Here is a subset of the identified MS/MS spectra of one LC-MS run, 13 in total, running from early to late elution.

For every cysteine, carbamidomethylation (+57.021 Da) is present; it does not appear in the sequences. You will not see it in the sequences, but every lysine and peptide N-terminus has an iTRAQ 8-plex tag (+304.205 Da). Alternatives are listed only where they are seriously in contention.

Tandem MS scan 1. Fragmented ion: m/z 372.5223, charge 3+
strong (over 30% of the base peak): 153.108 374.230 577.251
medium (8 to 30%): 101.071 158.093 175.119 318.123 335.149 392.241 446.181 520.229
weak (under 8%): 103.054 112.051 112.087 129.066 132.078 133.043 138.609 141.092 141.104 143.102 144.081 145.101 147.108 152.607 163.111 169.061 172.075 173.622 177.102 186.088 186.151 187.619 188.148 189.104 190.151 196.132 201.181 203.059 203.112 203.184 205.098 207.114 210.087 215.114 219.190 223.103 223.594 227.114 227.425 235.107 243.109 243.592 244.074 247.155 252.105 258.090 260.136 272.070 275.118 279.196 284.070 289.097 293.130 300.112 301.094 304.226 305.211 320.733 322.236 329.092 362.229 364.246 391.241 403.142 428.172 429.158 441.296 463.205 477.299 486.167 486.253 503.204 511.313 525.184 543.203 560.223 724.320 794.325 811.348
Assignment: SFGGQCR
Match probability: 0.99
Peak identities: 101.071 is immonium Q; 112.087 is immonium R-NH3; 133.043 is immonium C(cam); 158.093 is y1-NH3; 175.119 is y1; 223.594 is y3-NH3 2+; 243.109 is GGQ internal; 252.105 is y4-NH3 2+; 305.211 is whole tag; 318.123 is y2-NH3; 335.149 is y2; 364.246 is a1; 392.241 is b1; 403.142 is GGQC internal; 446.181 is y3-NH3; 463.205 is y3; 503.204 is y4-NH3; 511.313 is a2; 520.229 is y4; 560.223 is y5-NH3; 577.251 is y5; 724.320 is y6

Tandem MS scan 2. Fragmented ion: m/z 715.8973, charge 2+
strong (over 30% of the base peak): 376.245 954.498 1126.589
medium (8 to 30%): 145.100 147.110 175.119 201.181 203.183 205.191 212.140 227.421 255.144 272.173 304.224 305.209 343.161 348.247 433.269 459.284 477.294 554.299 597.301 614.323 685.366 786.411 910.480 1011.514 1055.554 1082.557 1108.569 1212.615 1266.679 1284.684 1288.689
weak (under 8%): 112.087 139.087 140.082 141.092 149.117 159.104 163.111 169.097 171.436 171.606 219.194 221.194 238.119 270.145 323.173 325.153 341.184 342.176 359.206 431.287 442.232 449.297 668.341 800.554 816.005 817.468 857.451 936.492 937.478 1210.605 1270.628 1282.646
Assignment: ATPATAPGTSPR
Match probability: 0.99
Peak identities: 112.087 is immonium R-NH3; 169.097 is PA internal; 175.119 is y1; 255.144 is y2-NH3; 270.145 is TPA internal; 272.173 is y2; 341.184 is PATA internal; 342.176 is y3-NH3; 343.161 is PGTS internal; 359.206 is y3; 376.245 is b1; 449.297 is a2; 459.284 is b2-H2O; 477.294 is b2; 597.301 is y6-NH3; 614.323 is y6; 668.341 is y7-NH3; 685.366 is y7; 786.411 is y8; 817.468 is b6; 857.451 is y9; 936.492 is y10-H2O; 937.478 is y10-NH3; 954.498 is y10; 1055.554 is y11

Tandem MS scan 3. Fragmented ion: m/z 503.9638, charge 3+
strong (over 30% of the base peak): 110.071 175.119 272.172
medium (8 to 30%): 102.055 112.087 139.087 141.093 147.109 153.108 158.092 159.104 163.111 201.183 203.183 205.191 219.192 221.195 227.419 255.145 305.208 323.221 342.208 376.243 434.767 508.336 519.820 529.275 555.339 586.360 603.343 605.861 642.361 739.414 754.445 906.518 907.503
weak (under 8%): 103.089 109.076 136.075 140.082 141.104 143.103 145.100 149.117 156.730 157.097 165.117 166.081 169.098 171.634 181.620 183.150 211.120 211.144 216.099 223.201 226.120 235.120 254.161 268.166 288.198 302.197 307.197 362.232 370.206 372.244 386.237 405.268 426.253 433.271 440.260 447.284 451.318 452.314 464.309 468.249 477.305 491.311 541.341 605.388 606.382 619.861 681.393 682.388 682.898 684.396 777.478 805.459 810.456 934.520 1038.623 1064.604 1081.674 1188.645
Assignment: AARPAPLGAEPR
Match probability: 0.99
Peak identities: 102.055 is immonium E; 112.087 is immonium R-NH3; 158.092 is y1-NH3; 169.098 is PA internal; 175.119 is y1; 183.150 is PL-CO internal; 211.144 is PL internal; 254.161 is y2-H2O; 255.145 is y2-NH3; 268.166 is PLG internal; 272.172 is y2; 302.197 is b3 2+; 342.208 is b4-NH3 2+; 370.206 is y7 2+; 376.243 is b1; 386.237 is b5 2+; 426.253 is b6-NH3 2+; 434.767 is b6 2+; 447.284 is b2; 491.311 is b7 2+; 519.820 is b8 2+; 529.275 is y5; 555.339 is b9 2+; 586.360 is b3-NH3; 619.861 is b10 2+; 642.361 is y6; 739.414 is y7; 754.445 is b5-NH3; 810.456 is y8; 907.503 is y9; 1038.623 is b8

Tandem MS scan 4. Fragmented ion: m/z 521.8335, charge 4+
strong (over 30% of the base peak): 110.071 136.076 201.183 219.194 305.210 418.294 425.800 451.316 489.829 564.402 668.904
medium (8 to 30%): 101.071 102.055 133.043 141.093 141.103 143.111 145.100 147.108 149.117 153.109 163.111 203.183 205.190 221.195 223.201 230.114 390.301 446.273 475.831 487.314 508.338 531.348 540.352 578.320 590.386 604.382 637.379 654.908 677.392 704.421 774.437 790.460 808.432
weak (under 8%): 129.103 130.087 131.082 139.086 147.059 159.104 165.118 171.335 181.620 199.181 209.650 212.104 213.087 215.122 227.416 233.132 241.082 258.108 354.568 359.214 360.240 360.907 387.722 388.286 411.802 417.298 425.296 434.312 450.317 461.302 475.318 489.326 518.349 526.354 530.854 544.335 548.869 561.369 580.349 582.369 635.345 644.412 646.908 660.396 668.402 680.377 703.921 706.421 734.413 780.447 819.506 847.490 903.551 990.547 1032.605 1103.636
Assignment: IKQTQEALIK
Match probability: 0.99
Peak identities: 101.071 is immonium Q; 102.055 is immonium E; 305.210 is whole tag; 390.301 is a1; 418.294 is b1; 425.800 is b2 2+; 451.316 is y1; 489.829 is b3 2+; 531.348 is b4-H2O 2+; 540.352 is b4 2+; 564.402 is y2; 604.382 is b5 2+; 660.396 is b6-NH3 2+; 668.904 is b6 2+; 704.421 is b7 2+

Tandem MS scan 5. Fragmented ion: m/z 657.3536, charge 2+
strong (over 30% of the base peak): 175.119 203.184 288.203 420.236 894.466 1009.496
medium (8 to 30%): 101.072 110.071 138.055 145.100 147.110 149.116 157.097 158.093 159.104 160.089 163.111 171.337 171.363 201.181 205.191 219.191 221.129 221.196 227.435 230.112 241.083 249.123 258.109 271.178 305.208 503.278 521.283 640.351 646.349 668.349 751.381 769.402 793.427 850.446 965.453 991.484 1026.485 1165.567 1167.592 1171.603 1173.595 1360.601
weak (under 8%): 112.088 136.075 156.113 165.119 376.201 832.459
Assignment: DTFTQELR
Match probability: 0.99
Peak identities: 101.072 is immonium Q; 112.088 is immonium R-NH3; 158.093 is y1-NH3; 175.119 is y1; 221.129 is TF-CO internal; 230.112 is TQ internal; 249.123 is TF internal; 258.109 is QE internal; 271.178 is y2-NH3; 288.203 is y2; 420.236 is b1; 503.278 is b2-H2O; 521.283 is b2; 640.351 is a3; 646.349 is y5; 668.349 is b3; 751.381 is b4-H2O; 769.402 is b4; 793.427 is y6; 894.466 is y7; 1009.496 is b6-NH3; 1026.485 is b6

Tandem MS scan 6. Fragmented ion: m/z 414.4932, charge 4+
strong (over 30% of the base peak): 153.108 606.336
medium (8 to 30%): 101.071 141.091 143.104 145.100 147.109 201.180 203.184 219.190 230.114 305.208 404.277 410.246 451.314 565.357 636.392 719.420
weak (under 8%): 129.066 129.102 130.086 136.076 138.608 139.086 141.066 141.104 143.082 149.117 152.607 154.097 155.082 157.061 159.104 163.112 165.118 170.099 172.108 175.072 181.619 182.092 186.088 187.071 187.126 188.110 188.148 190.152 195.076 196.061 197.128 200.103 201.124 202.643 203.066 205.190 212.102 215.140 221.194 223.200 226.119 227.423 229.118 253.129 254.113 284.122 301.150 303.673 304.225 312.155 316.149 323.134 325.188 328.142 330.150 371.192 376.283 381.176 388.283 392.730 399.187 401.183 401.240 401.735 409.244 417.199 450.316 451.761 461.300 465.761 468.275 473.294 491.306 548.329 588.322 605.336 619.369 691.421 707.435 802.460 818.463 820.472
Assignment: VSDLTQAANK
Match probability: 0.99
Peak identities: 101.071 is immonium Q; 301.150 is TQA internal; 305.208 is whole tag; 316.149 is SDL internal; 376.283 is a1; 404.277 is b1; 451.314 is y1; 473.294 is b2-H2O; 491.306 is b2; 548.329 is y2-NH3; 565.357 is y2; 588.322 is b3-H2O; 606.336 is b3; 619.369 is y3-NH3; 636.392 is y3; 691.421 is a4; 707.435 is y4; 719.420 is b4; 802.460 is b5-H2O; 818.463 is y5-NH3; 820.472 is b5

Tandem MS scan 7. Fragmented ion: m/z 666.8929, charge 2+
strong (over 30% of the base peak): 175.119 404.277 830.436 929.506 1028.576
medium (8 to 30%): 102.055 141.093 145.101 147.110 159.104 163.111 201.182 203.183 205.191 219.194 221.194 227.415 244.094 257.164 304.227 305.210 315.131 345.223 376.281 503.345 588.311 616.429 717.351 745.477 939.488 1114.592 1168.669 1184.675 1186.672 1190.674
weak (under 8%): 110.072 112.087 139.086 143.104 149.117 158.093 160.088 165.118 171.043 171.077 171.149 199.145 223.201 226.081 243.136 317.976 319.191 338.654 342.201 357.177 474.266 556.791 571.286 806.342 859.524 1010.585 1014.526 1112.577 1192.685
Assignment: VVLENEAVR
Match probability: 0.99
Peak identities: 102.055 is immonium E; 112.087 is immonium R-NH3; 158.093 is y1-NH3; 175.119 is y1; 226.081 is EN-H2O internal; 244.094 is EN internal; 257.164 is y2-NH3; 305.210 is whole tag; 315.131 is NEA internal; 342.201 is VLE internal; 345.223 is y3; 357.177 is LEN internal; 376.281 is a1; 404.277 is b1; 474.266 is y4; 503.345 is b2; 571.286 is y5-NH3; 588.311 is y5; 616.429 is b3; 717.351 is y6; 745.477 is b4; 830.436 is y7; 859.524 is b5; 929.506 is y8

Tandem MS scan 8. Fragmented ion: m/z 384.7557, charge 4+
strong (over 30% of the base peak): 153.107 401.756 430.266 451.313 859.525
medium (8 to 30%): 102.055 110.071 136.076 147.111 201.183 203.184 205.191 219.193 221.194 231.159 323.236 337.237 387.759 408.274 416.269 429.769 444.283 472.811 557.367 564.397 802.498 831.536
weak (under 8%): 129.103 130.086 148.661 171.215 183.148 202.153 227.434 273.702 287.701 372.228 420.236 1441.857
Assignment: RIVEGILK
Match probability: 0.99
Peak identities: 102.055 is immonium E; 231.159 is b1 2+; 287.701 is b2 2+; 337.237 is b3 2+; 401.756 is b4 2+; 430.266 is b5 2+; 451.313 is y1; 472.811 is y6-H2O 2+; 557.367 is b2-NH3; 564.397 is y2; 802.498 is b4; 831.536 is a5; 859.525 is b5

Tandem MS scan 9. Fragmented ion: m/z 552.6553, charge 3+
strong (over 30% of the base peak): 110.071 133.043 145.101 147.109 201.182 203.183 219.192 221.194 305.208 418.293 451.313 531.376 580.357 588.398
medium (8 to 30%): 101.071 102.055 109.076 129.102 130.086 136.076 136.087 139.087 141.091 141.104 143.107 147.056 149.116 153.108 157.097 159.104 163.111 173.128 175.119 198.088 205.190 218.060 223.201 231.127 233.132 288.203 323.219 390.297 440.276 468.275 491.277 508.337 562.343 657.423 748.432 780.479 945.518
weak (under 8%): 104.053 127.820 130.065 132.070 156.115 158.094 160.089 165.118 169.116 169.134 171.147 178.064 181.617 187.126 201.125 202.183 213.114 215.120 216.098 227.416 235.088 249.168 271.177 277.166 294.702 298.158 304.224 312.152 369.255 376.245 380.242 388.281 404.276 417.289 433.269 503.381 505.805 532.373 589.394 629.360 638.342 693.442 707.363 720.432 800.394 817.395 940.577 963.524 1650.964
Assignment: LLGCQSIEK
Match probability: 0.99
Peak identities: 101.071 is immonium Q; 102.055 is immonium E; 133.043 is immonium C(cam); 305.208 is whole tag; 390.297 is a1; 418.293 is b1; 451.313 is y1; 503.381 is a2; 531.376 is b2; 562.343 is y2-H2O; 580.357 is y2; 588.398 is b3; 693.442 is y3; 720.432 is a4; 748.432 is b4; 780.479 is y4; 945.518 is b6-H2O; 963.524 is b6

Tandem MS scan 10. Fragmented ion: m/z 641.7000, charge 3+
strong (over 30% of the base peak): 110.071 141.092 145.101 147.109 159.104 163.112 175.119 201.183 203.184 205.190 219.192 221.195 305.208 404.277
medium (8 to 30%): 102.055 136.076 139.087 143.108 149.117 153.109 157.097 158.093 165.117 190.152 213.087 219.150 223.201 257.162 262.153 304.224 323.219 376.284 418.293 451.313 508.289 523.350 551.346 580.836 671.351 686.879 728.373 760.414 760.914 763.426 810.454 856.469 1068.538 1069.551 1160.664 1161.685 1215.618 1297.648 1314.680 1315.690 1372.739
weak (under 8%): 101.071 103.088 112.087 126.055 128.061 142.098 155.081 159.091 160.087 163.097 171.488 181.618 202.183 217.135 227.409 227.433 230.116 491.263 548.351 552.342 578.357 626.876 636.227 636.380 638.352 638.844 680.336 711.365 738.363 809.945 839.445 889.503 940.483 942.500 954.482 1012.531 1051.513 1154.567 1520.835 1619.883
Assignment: VFPDKGYSFVR
Match probability: 0.99
Peak identities: 112.087 is immonium R-NH3; 136.076 is immonium Y; 158.093 is y1-NH3; 175.119 is y1; 257.162 is y2-NH3; 376.284 is a1; 404.277 is b1; 491.263 is y4-NH3; 508.289 is y4; 523.350 is a2; 551.346 is b2; 580.836 is y7 2+; 626.876 is b6 2+; 638.352 is y8 2+; 671.351 is y5; 686.879 is y9 2+; 728.373 is y6; 760.414 is y10 2+; 760.914 is y10 2+ M+1; 763.426 is b4; 1160.664 is y7; 1372.739 is y9

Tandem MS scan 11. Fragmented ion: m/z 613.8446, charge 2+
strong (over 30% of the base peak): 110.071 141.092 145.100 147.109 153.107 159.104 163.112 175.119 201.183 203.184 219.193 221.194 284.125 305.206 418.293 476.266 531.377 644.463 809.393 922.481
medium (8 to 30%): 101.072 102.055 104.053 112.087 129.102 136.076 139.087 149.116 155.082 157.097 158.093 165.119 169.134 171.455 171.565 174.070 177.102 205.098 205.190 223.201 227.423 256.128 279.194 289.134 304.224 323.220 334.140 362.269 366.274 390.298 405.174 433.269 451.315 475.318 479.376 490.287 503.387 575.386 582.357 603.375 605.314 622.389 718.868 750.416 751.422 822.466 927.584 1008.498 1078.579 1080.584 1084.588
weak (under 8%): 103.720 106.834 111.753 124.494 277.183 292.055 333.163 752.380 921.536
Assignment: IGFEAVMR
Match probability: 0.99
Peak identities: 102.055 is immonium E; 104.053 is immonium M; 112.087 is immonium R-NH3; 158.093 is y1-NH3; 175.119 is y1; 289.134 is y2-NH3; 334.140 is GFE internal; 390.298 is a1; 405.174 is GFEA internal; 418.293 is b1; 475.318 is b2; 476.266 is y4; 605.314 is y5; 622.389 is b3; 751.422 is b4; 752.380 is y6; 809.393 is y7; 822.466 is b5; 921.536 is b6

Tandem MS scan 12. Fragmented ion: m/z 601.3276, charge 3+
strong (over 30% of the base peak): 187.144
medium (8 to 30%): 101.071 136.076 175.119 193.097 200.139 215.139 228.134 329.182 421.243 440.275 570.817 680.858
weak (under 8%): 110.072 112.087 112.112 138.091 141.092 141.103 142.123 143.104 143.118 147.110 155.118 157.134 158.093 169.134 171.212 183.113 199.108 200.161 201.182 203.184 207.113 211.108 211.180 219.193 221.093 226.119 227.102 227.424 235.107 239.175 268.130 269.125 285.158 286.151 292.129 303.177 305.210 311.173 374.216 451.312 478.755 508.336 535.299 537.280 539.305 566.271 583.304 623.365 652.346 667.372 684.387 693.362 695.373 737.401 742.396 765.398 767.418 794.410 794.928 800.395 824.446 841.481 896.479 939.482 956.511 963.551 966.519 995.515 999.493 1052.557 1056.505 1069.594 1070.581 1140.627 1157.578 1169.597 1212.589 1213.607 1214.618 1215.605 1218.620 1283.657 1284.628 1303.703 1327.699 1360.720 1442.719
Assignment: TLNLGYALDYAQR
Match probability: 0.90
Peak identities: 101.071 is immonium Q; 112.087 is immonium R-NH3; 136.076 is immonium Y; 158.093 is y1-NH3; 175.119 is y1; 286.151 is y2-NH3; 303.177 is y2; 374.216 is y3; 537.280 is y4; 765.398 is y6; 999.493 is y8; 1056.505 is y9; 1169.597 is y10; 1283.657 is y11

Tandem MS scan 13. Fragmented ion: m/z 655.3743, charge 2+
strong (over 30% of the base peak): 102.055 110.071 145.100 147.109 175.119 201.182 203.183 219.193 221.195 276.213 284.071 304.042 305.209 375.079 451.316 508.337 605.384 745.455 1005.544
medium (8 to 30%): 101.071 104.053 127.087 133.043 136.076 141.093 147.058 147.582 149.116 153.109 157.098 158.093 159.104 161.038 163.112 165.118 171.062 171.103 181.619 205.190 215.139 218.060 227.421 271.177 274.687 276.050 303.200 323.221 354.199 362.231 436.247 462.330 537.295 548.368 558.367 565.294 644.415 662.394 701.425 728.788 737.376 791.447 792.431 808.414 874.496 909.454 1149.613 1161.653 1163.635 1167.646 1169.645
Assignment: METAATLLR
Match probability: 0.99
Peak identities: 102.055 is immonium E; 104.053 is immonium M; 158.093 is y1-NH3; 175.119 is y1; 271.177 is y2-NH3; 305.209 is whole tag; 436.247 is b1; 537.295 is a2; 565.294 is b2; 644.415 is y6; 737.376 is b4; 745.455 is y7; 808.414 is b5; 874.496 is y8; 909.454 is b6

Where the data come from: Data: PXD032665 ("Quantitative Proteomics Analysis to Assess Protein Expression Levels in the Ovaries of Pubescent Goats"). Taxon: Capra hircus. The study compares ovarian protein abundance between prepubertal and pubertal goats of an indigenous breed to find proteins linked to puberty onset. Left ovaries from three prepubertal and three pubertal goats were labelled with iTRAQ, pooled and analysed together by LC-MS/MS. The proteins were cleaved with trypsin. The instrument used was Q Exactive HF.